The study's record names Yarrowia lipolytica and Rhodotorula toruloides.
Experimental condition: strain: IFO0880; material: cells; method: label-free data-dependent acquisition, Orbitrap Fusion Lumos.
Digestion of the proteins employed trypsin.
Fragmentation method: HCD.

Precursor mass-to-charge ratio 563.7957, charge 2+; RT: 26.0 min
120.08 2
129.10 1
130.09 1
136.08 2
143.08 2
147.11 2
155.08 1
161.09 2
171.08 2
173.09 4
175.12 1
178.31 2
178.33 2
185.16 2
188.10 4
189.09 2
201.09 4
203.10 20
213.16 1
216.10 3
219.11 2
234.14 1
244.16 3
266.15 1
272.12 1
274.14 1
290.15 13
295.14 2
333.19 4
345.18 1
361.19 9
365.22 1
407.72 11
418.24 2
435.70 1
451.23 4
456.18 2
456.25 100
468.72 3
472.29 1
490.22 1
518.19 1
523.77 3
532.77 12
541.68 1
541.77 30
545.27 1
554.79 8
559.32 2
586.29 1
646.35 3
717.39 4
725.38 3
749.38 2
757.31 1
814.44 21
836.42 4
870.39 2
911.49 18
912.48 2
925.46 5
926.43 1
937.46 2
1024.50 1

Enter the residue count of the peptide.
It contains 11 residues.

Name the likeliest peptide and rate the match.
1) NTPPASSPSLR (confidence 99%)

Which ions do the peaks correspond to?
456.25 (y9^2) | 814.44 (y8) | 911.49 (y9) | 407.72 (y8^2) | 554.79 (precursor-18^2) | 188.10 (a2) | 717.39 (y7) | 216.10 (b2) | 646.35 (y6) | 295.14 (b3-18) | 559.32 (y5) | 175.12 (y1) | 272.12 (int(SSP)) | 472.29 (y4) | 266.15 (int(PPA))